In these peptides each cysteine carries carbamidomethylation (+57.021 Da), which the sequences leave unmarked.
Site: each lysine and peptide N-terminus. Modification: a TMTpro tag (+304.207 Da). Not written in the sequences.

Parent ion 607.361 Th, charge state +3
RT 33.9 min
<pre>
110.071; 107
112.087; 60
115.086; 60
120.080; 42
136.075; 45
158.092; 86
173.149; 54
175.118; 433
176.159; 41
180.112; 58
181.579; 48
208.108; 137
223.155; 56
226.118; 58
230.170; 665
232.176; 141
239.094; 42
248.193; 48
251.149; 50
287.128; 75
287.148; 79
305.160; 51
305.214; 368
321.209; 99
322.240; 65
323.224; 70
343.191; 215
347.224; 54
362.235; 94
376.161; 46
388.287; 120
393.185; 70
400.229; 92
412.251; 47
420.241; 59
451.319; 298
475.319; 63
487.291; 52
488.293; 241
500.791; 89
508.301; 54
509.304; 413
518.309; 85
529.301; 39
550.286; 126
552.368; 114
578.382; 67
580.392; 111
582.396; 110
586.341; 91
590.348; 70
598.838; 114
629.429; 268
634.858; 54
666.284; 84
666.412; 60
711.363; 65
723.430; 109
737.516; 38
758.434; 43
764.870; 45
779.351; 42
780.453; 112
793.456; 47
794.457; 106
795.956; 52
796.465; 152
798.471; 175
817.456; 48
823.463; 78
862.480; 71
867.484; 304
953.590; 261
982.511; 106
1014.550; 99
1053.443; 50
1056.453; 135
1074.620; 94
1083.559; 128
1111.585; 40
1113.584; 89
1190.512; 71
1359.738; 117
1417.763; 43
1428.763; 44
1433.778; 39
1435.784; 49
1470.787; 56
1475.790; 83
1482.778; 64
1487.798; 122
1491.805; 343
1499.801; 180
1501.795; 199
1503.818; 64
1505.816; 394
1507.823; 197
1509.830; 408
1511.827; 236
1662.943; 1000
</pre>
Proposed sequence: KTDSGGNTK
Assignment confidence: good
Competing matches: -
Share of listed intensity explained: 15% | Bond coverage: 8 of 8 | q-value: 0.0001 | Protein match: Protein sidekick-2 (Sdk2, Q6V4S5) | Protein's organism: Mus musculus
Fragment assignments:
305.214 → whole tag
451.319 → y1
552.368 → y2
634.858 → b7(2+)
666.412 → y3
723.430 → y4
737.516 → b1
780.453 → y5
867.484 → y6
953.590 → b3
982.511 → y7
1083.559 → y8

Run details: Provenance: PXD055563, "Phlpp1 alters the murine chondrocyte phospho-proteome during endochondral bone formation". The sample originates from Mus musculus. Experimental condition: material: chondrocytes; extract: total protein (unenriched); fraction: 11. The proteins underwent trypsin digestion. Source instrument: Orbitrap Fusion Lumos.